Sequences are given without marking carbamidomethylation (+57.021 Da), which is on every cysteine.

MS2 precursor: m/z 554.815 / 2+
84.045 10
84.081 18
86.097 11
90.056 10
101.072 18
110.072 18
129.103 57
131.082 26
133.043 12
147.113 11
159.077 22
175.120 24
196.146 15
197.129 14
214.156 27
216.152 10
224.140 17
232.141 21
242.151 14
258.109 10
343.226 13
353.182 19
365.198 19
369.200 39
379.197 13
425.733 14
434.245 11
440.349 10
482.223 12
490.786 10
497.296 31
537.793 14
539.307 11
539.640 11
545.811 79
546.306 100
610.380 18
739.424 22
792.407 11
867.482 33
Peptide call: QLQEIKHGR (almost certain)
Formula: C47H81N17O14
Calculated monoisotopic mass: 1107.6149 Da
Bonds covered: 8 of 8
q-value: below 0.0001
Ions assigned:
- imm(E-H2O), 84.045
- imm(K-NH3), 84.081
- imm(L/I), 86.097
- a1, 101.072
- imm(H), 110.072
- y1, 175.120
- a2, 214.156
- b2-H2O, 224.140
- y2, 232.141
- b2, 242.151
- QE internal, 258.109
- b3-NH3, 353.182
- y3, 369.200
- y7-NH3²⁺, 425.733
- y7²⁺, 434.245
- b4-NH3, 482.223
- y8²⁺, 490.786
- y4, 497.296
- precursor-H2O²⁺, 545.811
- precursor-NH3²⁺, 546.306
- y5, 610.380
- y6, 739.424
- y7, 867.482

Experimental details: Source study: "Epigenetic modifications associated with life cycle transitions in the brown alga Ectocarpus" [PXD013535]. The sample was sourced from Ectocarpus siliculosus. Experimental condition: strain: Ec32; material: histones from isolated nuclei; extract: acid-extracted histones, SDS-PAGE gel band, protease digest. Protease for the digest: trypsin. Setup: Q Exactive HF-X, HCD.